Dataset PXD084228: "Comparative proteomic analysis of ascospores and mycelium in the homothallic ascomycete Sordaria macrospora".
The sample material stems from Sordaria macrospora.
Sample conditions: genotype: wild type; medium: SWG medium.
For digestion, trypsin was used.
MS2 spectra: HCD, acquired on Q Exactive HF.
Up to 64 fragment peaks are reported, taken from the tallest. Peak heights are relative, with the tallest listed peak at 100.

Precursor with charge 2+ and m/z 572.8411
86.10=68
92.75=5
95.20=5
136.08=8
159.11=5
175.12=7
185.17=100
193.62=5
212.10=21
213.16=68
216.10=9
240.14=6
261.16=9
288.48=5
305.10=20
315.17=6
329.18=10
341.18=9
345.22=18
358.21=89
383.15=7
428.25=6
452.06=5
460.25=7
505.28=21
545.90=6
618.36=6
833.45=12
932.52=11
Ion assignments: y2 +NK (261.16) | y3 +P (358.21) | y4 +F (505.28) | y5 +L (618.36) | y7 +SQ (833.45) | y8 +V (932.52) | b2 +VL (213.16) | y3-NH3 (341.18) | a2 (185.17) | PN internal (212.10) | SQ internal (216.10) | VSQ internal (315.17) | SQL internal (329.18) | LVSQ internal (428.25) | Imm-L/I (86.10)
Match: VLVSQLFPNK, 99%
Molecular formula: C54H89N13O14
Mass error: +2.1 ppm
Bonds covered: 6 of 9
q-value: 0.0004
Organism: Sordaria macrospora
Observed mass: 1143.668 Da
Order taken from the database: V1-L2, S4-Q5, N9-K10